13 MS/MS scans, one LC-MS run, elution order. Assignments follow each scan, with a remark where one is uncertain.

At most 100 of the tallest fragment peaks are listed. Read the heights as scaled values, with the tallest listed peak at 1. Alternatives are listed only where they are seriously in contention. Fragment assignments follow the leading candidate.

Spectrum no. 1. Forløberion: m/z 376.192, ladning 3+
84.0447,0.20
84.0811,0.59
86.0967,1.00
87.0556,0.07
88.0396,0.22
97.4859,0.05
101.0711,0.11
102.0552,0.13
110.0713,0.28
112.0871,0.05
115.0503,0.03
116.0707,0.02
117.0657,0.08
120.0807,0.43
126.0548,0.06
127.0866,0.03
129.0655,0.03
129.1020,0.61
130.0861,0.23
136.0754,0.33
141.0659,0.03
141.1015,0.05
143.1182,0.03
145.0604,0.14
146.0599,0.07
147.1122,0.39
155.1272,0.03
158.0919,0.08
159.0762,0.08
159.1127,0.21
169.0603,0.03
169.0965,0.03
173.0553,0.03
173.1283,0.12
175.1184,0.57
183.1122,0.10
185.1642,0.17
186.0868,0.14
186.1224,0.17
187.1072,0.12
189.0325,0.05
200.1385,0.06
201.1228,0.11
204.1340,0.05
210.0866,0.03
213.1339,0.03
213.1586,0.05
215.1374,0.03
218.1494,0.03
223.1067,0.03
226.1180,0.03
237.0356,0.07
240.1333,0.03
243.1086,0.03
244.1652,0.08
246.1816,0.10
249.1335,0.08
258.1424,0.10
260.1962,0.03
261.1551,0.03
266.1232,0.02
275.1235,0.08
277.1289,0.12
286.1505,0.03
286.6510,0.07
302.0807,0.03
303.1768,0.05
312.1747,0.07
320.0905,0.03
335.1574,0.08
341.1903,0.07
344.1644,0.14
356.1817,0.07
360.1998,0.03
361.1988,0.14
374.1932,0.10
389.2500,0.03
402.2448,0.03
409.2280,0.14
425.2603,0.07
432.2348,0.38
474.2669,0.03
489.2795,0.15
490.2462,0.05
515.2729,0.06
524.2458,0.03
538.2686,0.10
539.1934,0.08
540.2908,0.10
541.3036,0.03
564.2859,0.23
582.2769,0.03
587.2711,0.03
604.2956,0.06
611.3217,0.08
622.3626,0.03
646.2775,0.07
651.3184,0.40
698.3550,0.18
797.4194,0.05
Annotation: 175.1184 y1, 312.1747 y2, 425.2603 y3, 213.1339 y3++, 540.2908 y4, 611.3217 y5, 698.3550 y6, 797.4194 y7, 145.0604 b2, 587.2711 b7, 158.0919 y1-NH3, 117.0657 a2, 240.1333 int. VSA-H2O, 243.1086 int. GGQ, 258.1424 int. VSA, 84.0447 Q-NH3 immonium, 86.0967 L/I immonium, 88.0396 D immonium, 101.0711 Q immonium, 110.0713 H immonium, 112.0871 R-NH3 immonium
Candidates:
* SGGQVSADLHR (confidence 90%)
Mods: none
Theoretical neutral mass: 1125.5527 Da
Bond coverage: 8 of 10
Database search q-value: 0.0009
Precursor neutral mass: 1125.554 Da

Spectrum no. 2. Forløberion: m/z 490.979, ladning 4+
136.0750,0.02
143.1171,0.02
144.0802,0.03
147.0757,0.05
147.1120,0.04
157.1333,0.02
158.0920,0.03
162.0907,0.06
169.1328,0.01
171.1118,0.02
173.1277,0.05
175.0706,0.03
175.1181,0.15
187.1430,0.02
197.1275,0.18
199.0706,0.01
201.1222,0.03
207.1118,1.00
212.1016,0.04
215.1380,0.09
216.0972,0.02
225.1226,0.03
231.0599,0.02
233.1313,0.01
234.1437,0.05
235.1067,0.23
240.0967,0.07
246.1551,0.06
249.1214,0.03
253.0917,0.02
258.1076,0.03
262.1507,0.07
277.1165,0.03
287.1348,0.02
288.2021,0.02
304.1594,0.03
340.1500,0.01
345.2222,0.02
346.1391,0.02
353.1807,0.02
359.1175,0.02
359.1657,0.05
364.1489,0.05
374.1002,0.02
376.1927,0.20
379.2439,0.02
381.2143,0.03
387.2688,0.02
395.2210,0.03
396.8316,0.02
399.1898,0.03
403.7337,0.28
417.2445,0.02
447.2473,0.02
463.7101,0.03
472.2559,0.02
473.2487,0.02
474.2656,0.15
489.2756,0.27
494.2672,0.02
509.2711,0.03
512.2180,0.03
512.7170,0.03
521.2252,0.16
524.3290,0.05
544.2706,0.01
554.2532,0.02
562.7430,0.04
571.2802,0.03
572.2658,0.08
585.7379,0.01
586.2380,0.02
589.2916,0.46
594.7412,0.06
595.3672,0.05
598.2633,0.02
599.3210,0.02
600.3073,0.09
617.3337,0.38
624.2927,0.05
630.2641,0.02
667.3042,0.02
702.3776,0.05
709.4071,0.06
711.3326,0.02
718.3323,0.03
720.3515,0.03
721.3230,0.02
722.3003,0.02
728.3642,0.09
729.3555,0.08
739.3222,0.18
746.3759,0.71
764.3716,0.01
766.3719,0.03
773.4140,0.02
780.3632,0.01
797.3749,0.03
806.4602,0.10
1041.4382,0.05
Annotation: 175.1181 y1, 304.1594 y2, 417.2445 y3, 474.2656 y4, 589.2916 y5, 702.3776 y6, 773.4140 y7, 379.2439 b3, 494.2672 b4, 797.3749 b7, 399.1898 b7++, 463.7101 b8++, 1041.4382 b9, 521.2252 b9++, 594.7412 b10++, 396.8316 b10+++, 630.2641 b11++, 158.0920 y1-NH3, 287.1348 y2-NH3, 571.2802 y5-H2O, 572.2658 y5-NH3, 512.2180 b9-H2O++, 512.7170 b9-NH3++, 585.7379 b10-H2O++, 586.2380 b10-NH3++
Candidates:
* KIHDTSDEDM[+15.9949]AIN[+0.9840]GLER (confidence 99%)
Mods: oxidation on M10 and deamidation on N13
Theoretical neutral mass: 1959.8844 Da
Bond coverage: 12 of 16
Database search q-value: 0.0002
Precursor neutral mass: 1959.887 Da

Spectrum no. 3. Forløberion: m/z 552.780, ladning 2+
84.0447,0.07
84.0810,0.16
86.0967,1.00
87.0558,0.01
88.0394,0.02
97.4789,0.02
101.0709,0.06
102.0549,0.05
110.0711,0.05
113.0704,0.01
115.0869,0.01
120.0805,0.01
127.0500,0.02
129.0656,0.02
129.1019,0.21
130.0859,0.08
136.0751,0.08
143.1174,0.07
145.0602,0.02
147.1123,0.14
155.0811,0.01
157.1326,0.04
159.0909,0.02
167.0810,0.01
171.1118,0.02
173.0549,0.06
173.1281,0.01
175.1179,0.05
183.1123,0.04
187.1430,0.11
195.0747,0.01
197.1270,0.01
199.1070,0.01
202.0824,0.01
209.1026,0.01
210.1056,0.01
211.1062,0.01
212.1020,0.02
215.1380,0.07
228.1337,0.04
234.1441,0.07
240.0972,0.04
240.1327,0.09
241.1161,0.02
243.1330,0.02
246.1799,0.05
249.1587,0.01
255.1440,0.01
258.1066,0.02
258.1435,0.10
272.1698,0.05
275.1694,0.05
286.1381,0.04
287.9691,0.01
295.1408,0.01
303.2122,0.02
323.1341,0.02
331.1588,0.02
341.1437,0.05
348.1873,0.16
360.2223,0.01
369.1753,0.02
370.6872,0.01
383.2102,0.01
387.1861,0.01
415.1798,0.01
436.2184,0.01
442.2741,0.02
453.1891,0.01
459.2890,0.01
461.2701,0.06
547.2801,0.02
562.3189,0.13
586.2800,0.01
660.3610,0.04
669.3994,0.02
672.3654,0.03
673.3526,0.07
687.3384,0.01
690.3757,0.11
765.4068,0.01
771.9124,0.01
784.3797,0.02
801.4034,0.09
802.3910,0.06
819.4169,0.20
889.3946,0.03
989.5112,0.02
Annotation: 147.1123 y1, 234.1441 y2, 348.1873 y3, 461.2701 y4, 562.3189 y5, 690.3757 y6, 819.4169 y7, 173.0549 b2, 286.1381 b3, 415.1798 b4, 129.1019 y1-H2O, 130.0859 y1-NH3, 331.1588 y3-NH3, 672.3654 y6-H2O, 673.3526 y6-NH3, 801.4034 y7-H2O, 802.3910 y7-NH3, 88.0394 a1, 145.0602 a2, 258.1435 a3, 387.1861 a4, 143.1174 int. GI-CO, 171.1118 int. GI, 187.1430 int. TI-CO, 197.1270 int. TI-H2O, 202.0824 int. NS, 215.1380 int. TI, 228.1337 int. IN, 240.0972 int. EQ-H2O, 243.1330 int. IE, 258.1066 int. EQ, 84.0447 E-H2O immonium, 84.0810 K-NH3 immonium, 86.0967 L/I immonium, 87.0558 N immonium, 101.0709 Q immonium, 102.0549 E immonium
Candidates:
* N[+0.9840]GIEQTINSK (confidence 99%)
Mods: deamidation on N1
Theoretical neutral mass: 1103.5459 Da
Bond coverage: 8 of 9
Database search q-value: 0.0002
Precursor neutral mass: 1103.545 Da

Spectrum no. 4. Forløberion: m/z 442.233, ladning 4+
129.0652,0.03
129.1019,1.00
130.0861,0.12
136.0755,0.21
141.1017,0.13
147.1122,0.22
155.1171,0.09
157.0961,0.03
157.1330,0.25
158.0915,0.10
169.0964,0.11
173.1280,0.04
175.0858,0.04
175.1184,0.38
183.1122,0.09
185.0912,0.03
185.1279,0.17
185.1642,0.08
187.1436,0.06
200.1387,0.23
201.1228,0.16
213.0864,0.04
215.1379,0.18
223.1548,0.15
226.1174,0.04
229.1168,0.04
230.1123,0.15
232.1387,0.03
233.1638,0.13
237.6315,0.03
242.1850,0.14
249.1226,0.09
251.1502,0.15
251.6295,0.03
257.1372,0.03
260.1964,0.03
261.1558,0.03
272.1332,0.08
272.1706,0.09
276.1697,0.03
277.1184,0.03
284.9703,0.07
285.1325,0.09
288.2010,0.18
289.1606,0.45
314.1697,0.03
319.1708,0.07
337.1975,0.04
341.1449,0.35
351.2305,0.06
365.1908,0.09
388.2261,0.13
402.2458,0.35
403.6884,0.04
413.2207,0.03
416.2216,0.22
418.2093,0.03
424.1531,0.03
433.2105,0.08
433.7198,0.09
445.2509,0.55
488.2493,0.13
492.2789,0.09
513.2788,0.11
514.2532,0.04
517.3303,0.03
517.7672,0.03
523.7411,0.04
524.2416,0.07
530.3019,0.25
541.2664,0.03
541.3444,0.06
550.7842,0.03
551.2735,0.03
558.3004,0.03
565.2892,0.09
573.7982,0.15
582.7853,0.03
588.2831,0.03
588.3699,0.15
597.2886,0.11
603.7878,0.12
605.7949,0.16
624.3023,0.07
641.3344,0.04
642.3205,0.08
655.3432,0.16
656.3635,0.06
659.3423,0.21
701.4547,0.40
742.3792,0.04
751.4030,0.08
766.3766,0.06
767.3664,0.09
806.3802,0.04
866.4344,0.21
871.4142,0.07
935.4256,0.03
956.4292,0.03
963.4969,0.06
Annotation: 175.1184 y1, 232.1387 y2, 289.1606 y3, 388.2261 y4, 445.2509 y5, 251.1502 b2, 767.3664 b7, 866.4344 b8, 433.7198 b8++, 963.4969 b9, 517.7672 b10++, 603.7878 b12++, 158.0915 y1-NH3, 272.1332 y3-NH3, 655.3432 y7-H2O, 223.1548 a2, 226.1174 int. PAG, 341.1449 int. PAGD
Candidates:
* HIGKDTDVPAGDIGVGGR with an M+2 precursor (confidence 99%)
Mods: none
Theoretical neutral mass: 1762.8962 Da
Bond coverage: 11 of 17
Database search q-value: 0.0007
Precursor neutral mass: 1764.903 Da (M+2 peak)

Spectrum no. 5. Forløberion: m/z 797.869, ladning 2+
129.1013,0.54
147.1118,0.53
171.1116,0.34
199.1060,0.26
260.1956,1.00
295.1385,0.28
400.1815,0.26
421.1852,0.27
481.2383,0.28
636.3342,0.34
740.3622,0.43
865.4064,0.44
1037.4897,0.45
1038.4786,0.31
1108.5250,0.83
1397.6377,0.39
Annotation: 147.1118 y1, 260.1956 y2, 636.3342 y5, 865.4064 y7, 1037.4897 y9, 1108.5250 y10, 199.1060 b2, 400.1815 b4, 129.1013 y1-H2O, 295.1385 b3-H2O, 171.1116 a2
Candidates:
* TPNSSATANN[+0.9840]NFDIK (confidence 70%)
* TPNSSATAN[+0.9840]NNFDIK (confidence 25%)
Positional isomers that this scan does not fully resolve.
Precursor neutral mass: 1593.723 Da

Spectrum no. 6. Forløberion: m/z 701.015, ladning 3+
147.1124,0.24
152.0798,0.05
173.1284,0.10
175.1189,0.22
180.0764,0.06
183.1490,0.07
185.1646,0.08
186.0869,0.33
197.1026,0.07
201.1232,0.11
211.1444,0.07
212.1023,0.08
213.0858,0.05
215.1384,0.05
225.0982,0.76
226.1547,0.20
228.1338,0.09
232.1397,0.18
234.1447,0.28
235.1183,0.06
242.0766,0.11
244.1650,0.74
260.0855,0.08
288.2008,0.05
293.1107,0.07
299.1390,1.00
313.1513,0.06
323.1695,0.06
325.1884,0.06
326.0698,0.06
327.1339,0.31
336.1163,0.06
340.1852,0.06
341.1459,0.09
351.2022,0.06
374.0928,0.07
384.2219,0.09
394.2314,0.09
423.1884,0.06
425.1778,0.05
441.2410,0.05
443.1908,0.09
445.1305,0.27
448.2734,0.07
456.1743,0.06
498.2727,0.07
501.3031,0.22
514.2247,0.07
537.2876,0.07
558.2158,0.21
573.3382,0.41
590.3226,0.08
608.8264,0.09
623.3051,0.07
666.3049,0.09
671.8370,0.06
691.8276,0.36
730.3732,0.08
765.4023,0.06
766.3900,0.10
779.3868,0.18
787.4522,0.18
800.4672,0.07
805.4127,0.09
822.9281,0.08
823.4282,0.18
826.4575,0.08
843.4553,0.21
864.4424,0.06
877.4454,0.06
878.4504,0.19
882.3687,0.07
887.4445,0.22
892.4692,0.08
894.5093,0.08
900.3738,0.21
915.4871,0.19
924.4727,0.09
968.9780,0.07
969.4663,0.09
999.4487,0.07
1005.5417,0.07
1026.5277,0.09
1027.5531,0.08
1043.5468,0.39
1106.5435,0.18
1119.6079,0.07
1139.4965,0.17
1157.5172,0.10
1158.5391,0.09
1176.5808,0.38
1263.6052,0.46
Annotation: 147.1124 y1, 234.1447 y2, 448.2734 y4, 787.4522 y7, 394.2314 y7++, 766.3900 y15++, 822.9281 y16++, 887.4445 y17++, 968.9780 y18++, 327.1339 b2, 456.1743 b3, 878.4504 y17-H2O++, 299.1390 a2, 340.1852 int. PIE, 823.4282 y16++ M+1
Candidates:
* YYELGNRGDGTSPIETISK with an M+1 precursor (confidence 90%)
Mods: none
Theoretical neutral mass: 2099.0171 Da
Bond coverage: 8 of 18
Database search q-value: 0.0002
Precursor neutral mass: 2100.023 Da (M+1 peak)

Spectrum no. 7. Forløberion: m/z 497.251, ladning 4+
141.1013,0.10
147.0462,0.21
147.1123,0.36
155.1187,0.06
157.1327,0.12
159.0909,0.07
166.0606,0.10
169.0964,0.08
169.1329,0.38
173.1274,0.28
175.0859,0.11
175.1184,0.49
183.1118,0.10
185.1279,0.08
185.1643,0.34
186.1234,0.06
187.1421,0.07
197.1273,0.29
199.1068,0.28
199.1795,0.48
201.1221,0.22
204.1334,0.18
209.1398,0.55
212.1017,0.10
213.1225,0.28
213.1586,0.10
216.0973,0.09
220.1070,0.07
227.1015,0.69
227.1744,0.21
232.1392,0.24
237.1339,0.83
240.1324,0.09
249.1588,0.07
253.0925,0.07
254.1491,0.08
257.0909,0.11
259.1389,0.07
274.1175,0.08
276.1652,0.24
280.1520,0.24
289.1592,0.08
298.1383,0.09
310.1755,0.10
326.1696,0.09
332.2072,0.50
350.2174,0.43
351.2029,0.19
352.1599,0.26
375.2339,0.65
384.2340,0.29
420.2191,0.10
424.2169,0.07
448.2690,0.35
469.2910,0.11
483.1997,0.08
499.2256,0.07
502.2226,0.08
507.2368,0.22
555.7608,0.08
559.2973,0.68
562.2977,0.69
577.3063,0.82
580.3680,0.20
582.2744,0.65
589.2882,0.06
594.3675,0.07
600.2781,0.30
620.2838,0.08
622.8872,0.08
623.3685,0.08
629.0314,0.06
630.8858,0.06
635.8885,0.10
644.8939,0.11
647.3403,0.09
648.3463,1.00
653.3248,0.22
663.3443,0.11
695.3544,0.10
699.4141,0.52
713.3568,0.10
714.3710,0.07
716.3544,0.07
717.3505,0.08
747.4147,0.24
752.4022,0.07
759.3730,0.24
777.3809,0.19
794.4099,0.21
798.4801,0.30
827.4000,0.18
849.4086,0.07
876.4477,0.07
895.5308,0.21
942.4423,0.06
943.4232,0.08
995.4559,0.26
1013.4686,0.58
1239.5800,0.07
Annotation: 175.1184 y1, 276.1652 y2, 375.2339 y3, 577.3063 y4, 289.1592 y4++, 648.3463 y5, 747.4147 y6, 876.4477 y7, 942.4423 b8, 1013.4686 b9, 507.2368 b9++, 555.7608 b10++, 1239.5800 b11, 620.2838 b11++, 259.1389 y2-NH3, 559.2973 y4-H2O, 280.1520 y4-H2O++, 240.1324 b2-H2O, 995.4559 b9-H2O, 298.1383 int. APE, 326.1696 int. PEV, 352.1599 int. DHV, 159.0909 W immonium
Candidates:
* EKDHVEGFAPEVAW[+15.9949]VTR (confidence 90%)
Mods: oxidation on W14
Theoretical neutral mass: 1984.9643 Da
Bond coverage: 9 of 16
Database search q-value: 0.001
Precursor neutral mass: 1984.975 Da

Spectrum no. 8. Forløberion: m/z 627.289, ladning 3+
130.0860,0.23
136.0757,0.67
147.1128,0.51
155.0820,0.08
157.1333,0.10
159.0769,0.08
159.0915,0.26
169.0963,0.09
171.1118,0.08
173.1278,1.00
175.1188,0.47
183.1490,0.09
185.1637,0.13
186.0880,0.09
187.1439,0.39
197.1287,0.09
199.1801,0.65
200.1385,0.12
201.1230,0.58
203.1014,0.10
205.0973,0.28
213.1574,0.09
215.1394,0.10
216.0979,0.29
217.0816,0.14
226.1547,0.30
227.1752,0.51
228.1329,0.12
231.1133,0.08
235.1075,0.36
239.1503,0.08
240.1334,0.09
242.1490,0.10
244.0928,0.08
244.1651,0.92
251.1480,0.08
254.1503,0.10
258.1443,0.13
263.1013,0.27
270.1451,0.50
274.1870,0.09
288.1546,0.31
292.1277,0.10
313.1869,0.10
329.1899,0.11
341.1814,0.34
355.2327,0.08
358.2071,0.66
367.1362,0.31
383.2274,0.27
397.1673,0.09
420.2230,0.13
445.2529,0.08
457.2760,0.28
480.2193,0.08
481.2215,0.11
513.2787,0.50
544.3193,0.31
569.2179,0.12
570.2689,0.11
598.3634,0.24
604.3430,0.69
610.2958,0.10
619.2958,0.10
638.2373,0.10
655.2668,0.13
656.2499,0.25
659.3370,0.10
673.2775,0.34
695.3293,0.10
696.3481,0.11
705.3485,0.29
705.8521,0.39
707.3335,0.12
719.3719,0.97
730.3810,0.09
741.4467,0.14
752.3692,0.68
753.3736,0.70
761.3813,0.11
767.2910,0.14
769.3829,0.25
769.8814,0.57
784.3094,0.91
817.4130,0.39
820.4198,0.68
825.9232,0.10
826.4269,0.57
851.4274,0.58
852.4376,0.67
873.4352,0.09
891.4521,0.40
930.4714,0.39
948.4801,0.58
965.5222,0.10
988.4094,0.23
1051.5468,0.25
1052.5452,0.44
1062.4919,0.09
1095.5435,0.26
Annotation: 147.1128 y1, 244.1651 y2, 358.2071 y3, 457.2760 y4, 604.3430 y5, 719.3719 y6, 820.4198 y7, 891.4521 y8, 948.4801 y9, 1095.5435 y10, 420.2230 b3, 569.2179 b4, 656.2499 b5, 784.3094 b6, 988.4094 b8, 130.0860 y1-NH3, 226.1547 y2-H2O, 341.1814 y3-NH3, 873.4352 y8-H2O, 930.4714 y9-H2O, 239.1503 b2-H2O, 240.1334 b2-NH3, 638.2373 b5-H2O, 767.2910 b6-NH3, 136.0757 Y immonium
Candidates:
* KQYC[+45.9877]SQFGATDFVNPK with an M+1 precursor (confidence 99%)
Mods: methylthio (MMTS) blocking on C4
Theoretical neutral mass: 1877.8440 Da
Bond coverage: 13 of 15
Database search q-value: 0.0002
Precursor neutral mass: 1878.845 Da (M+1 peak)

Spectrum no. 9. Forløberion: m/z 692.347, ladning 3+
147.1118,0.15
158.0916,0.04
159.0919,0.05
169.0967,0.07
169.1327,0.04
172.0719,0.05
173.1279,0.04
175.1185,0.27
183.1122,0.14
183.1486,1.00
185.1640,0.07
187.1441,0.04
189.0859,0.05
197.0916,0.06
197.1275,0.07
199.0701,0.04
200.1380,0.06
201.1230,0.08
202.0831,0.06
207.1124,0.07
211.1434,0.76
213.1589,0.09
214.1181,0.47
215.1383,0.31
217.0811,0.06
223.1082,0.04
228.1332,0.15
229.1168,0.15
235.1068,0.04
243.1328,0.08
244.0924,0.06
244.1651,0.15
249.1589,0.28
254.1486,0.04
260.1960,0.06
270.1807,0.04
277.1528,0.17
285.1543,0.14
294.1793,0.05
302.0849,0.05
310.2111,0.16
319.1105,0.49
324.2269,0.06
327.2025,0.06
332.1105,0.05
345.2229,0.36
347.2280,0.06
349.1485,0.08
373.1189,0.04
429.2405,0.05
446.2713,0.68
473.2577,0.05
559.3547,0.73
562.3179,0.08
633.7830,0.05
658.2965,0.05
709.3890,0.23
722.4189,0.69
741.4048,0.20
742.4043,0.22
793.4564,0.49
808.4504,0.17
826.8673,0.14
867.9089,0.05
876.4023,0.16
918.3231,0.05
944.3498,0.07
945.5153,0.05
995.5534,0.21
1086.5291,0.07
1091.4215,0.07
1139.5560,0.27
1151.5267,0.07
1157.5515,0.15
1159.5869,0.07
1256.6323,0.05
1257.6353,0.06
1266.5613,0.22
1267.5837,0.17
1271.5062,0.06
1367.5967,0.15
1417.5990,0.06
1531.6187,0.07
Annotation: 147.1118 y1, 260.1960 y2, 347.2280 y3, 562.3179 y5, 709.3890 y6, 808.4504 y7, 945.5153 y8, 473.2577 y8++, 1151.5267 y10, 1266.5613 y11, 633.7830 y11++, 1367.5967 y12, 826.8673 y15++, 876.4023 y16++, 211.1434 b2, 324.2269 b3, 1267.5837 b12, 867.9089 y16-NH3++, 183.1486 a2, 270.1807 int. IVG, 310.2111 int. PIV
Candidates:
* IPIVGVETN[+0.9840]GC[+45.9877]HVFNTSLK (confidence 99%)
Mods: deamidation on N9 and methylthio (MMTS) blocking on C11
Theoretical neutral mass: 2074.0227 Da
Bond coverage: 13 of 18
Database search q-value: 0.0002
Precursor neutral mass: 2074.019 Da

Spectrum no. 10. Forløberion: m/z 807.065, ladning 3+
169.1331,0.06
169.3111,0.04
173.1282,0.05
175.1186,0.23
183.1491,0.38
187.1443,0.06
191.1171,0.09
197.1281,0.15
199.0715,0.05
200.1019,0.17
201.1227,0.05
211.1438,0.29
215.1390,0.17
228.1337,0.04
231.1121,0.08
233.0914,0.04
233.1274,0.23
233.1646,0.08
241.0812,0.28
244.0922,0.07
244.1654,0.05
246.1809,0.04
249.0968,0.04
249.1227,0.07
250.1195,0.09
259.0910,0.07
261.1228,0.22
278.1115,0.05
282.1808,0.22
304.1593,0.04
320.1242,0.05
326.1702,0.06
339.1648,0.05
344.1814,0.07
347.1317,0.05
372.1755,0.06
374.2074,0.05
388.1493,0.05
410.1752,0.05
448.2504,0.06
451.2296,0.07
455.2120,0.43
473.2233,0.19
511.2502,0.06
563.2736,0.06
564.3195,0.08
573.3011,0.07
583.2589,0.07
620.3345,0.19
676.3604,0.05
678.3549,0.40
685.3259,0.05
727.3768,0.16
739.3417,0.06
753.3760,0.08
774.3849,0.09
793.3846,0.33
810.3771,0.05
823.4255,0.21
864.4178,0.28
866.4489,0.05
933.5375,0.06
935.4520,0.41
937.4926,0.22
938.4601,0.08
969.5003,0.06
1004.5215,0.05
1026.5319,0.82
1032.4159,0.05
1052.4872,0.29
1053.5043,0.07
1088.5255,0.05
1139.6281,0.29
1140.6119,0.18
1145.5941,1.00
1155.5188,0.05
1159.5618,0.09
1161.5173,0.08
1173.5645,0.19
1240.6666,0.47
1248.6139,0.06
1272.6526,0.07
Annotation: 175.1186 y1, 678.3549 y5, 793.3846 y6, 864.4178 y7, 935.4520 y8, 1145.5941 y10, 573.3011 y10++, 1161.5173 b11, 1240.6666 y11-H2O, 388.1493 b3-H2O, 249.1227 a2, 282.1808 int. PIA
Candidates:
* EFEAGSQNANLLPIAAN[+0.9840]EFNLR (confidence 90%)
Mods: deamidation on N17
Theoretical neutral mass: 2418.1816 Da
Bond coverage: 7 of 21
Precursor neutral mass: 2418.173 Da

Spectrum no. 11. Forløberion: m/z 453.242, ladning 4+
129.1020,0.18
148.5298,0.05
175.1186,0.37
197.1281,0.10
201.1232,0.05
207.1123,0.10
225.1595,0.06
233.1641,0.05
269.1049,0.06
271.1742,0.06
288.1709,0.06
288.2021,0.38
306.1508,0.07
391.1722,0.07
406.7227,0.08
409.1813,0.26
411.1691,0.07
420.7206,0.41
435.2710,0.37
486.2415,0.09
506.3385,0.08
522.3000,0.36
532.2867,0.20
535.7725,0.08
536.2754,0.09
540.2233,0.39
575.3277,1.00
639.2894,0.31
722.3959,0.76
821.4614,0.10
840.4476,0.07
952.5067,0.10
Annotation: 175.1186 y1, 288.2021 y2, 435.2710 y3, 522.3000 y4, 420.7206 b8++, 486.2415 b9++, 535.7725 b10++, 271.1742 y2-NH3, 575.3277 y5-H2O, 288.1709 y5-H2O++, 722.3959 y6-H2O, 821.4614 y7-H2O, 952.5067 y8-H2O, 269.1049 int. HM, 409.1813 int. N[+0.9840]GVH, 536.2754 b10++ M+1
Candidates:
* FGVKN[+0.9840]GVHMVFASFIR (confidence 80%)
Precursor neutral mass: 1808.939 Da

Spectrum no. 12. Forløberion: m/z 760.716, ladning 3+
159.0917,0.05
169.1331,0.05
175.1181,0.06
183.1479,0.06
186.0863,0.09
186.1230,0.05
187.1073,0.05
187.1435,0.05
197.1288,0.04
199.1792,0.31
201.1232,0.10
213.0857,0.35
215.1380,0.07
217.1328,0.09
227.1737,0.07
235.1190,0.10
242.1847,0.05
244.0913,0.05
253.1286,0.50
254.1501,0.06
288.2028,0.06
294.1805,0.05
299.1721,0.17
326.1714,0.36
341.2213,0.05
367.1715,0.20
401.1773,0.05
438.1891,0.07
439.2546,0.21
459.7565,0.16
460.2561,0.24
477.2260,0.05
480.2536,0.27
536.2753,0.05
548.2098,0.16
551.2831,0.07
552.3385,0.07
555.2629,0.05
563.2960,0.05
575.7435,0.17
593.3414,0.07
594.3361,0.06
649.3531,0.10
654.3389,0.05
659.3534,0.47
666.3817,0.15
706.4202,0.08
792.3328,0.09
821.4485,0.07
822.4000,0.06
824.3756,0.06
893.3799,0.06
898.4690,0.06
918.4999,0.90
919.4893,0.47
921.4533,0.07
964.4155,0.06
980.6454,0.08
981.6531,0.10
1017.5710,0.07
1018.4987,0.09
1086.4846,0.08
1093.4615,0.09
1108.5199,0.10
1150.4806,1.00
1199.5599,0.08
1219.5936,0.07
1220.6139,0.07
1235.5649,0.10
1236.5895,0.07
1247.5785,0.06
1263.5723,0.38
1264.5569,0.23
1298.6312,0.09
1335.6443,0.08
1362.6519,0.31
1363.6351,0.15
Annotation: 253.1286 y2, 367.1715 y3, 480.2536 y4, 593.3414 y5, 706.4202 y6, 821.4485 y7, 918.4999 y8, 459.7565 y8++, 1017.5710 y9, 594.3361 y11++, 401.1773 b3, 548.2098 b4, 792.3328 b6, 893.3799 b7, 964.4155 b8, 1093.4615 b9, 1150.4806 b10, 575.7435 b10++, 1263.5723 b11, 235.1190 y2-H2O, 438.1891 b7-H2O++, 1086.4846 b10-CH4SO, 1199.5599 b11-CH4SO, 1298.6312 b12-CH4SO, 1235.5649 a11, 169.1331 int. VP-CO, 197.1288 int. VP, 199.1792 int. LI-CO, 213.0857 int. PD, 227.1737 int. LI, 326.1714 int. PDL, 439.2546 int. PDLI, 552.3385 int. PDLII, 666.3817 int. PDLIIN
Candidates:
* REDM[+15.9949]PFTAEGIVPDLIINPH (confidence 99%)
Mods: oxidation on M4
Theoretical neutral mass: 2279.1256 Da
Bond coverage: 15 of 19
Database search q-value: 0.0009
Precursor neutral mass: 2279.126 Da

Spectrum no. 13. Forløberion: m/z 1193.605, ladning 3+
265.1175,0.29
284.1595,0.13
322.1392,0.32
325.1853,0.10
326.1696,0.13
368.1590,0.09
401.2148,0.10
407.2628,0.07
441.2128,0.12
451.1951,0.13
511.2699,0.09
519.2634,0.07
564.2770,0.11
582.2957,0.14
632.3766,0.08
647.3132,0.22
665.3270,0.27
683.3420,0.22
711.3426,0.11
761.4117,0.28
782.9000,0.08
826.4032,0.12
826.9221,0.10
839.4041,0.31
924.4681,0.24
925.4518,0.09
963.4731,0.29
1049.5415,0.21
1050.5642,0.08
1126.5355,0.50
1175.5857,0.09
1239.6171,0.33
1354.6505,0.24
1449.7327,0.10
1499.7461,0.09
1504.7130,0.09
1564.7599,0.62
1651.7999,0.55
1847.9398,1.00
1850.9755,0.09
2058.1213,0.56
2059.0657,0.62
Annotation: 632.3766 y6, 761.4117 y7, 963.4731 y9, 1126.5355 y10, 1239.6171 y11, 1354.6505 y12, 1564.7599 y14, 782.9000 y14++, 1651.7999 y15, 826.4032 y15++, 1847.9398 y17, 924.4681 y17++, 265.1175 b2, 322.1392 b3, 582.2957 b5, 683.3420 b6, 1449.7327 y13-H2O, 451.1951 b4-H2O, 564.2770 b5-H2O, 665.3270 b6-H2O, 1175.5857 b10-H2O, 1504.7130 b13-NH3, 284.1595 int. PVS, 325.1853 int. PNL, 326.1696 int. PLD, 368.1590 int. YGF, 407.2628 int. PLPV, 711.3426 int. PNLWAE
Candidates:
* TYGFLTPNLWAEQPLPVSPLDIYSDEASAQKK (confidence 90%)
Mods: none
Theoretical neutral mass: 3577.7981 Da
Bond coverage: 13 of 31
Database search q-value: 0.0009
Precursor neutral mass: 3577.793 Da

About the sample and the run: Organism: Saccharomyces cerevisiae. The digesting enzyme was trypsin. The instrument was Q Exactive.